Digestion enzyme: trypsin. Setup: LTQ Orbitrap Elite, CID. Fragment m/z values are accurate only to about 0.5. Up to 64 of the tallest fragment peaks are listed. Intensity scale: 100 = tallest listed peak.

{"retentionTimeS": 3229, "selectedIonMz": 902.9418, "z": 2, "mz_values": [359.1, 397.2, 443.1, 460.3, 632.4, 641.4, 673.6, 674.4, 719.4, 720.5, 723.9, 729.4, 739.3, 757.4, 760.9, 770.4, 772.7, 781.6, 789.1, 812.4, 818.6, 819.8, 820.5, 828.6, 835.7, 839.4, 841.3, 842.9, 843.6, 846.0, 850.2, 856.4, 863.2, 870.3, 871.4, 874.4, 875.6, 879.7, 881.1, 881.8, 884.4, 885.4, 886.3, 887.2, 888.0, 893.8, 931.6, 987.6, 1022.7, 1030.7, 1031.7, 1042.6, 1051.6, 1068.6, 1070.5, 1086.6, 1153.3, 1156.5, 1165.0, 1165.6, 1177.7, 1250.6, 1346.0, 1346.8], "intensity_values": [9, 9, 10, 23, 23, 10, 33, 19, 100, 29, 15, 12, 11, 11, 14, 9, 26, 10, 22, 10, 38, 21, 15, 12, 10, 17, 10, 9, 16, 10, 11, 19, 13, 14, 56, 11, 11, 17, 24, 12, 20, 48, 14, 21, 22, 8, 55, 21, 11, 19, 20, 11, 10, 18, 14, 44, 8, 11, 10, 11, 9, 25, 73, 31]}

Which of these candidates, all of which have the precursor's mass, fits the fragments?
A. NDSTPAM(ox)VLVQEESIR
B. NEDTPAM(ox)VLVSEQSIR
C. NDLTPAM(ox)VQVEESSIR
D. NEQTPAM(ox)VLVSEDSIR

The answer is B, NEDTPAM(ox)VLVSEQSIR. Compare the matched b and y ions: 2 for A, 16 for B, 4 for C and 5 for D.

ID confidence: 99%
What each peak is: 719.4 = y6, 1346.0 = y12, 931.6 = y8, 1086.6 = b10, 818.6 = y7, 673.6 = y12++, 1346.8 = y12 13C, 720.5 = y6 13C, 460.3 = b4, 632.4 = y5, 987.6 = b9, 819.8 = y7 13C, 1030.7 = y9, 856.4 = b8-H2O, 1068.6 = b10-H2O, 723.9 = y13++, 1156.5 = b11-NH3, 757.4 = b7-H2O, 874.4 = b8, 781.6 = y14++, 359.1 = b3, 1177.7 = y10